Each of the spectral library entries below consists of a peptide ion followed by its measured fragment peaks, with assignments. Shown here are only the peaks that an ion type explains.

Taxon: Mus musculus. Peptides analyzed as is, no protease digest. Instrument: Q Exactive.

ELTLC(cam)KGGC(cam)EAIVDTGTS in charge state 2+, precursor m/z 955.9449
133.042;12[Imm-C(cam)] 159.076;17[internal TG] 189.086;18[y2-H2O] 207.096;18[y2] 215.138;26[a2]
217.081;17[internal DT] 243.133;16[b2] 246.107;22[y3-H2O] 260.121;13[internal TGT] 289.132;10[internal C(cam)K]
316.149;10[internal VDT] 326.169;20[b3-H2O] 344.180;23[b3] 347.155;42[y4-H2O] 365.165;16[y4]
375.148;33[internal DTGT] 439.254;18[b4-H2O] 462.181;33[y5-H2O] 480.191;20[y5] 561.247;23[y6-H2O]
579.259;20[y6] 599.283;9[b5-H2O] 617.292;9[b5] 1148.495;27[b10] 1201.528;48[b11-H2O]
1219.536;100[b11] 1332.621;100[b12] 1431.686;41[b13] 1546.719;22[b14]
Certainty: 0.99

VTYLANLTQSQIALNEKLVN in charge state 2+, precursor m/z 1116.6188
101.070;18[Imm-Q] 136.076;71[Imm-Y] 183.112;17[b2-H2O] 201.123;30[b2] 299.170;17[internal LAN]
346.175;100[b3-H2O] 364.186;35[b3] 449.238;22[internal TYLA] 473.307;29[y4] 477.270;22[b4]
485.272;26[internal LNEK] 530.299;18[b5-H2O] 548.311;22[b5] 584.341;38[y5-H2O] 602.350;19[y5]
645.324;38[b6-NH3] 662.352;20[b6] 716.391;48[y6] 758.408;34[b7-NH3] 775.437;50[b7]
829.486;23[y7] 900.519;44[y8] 1013.606;18[y9] 1228.683;31[y11] 1339.711;27[y12-NH3]
1457.781;51[y13] 1684.936;23[y15] 1755.926;17[y16]
Certainty: 0.99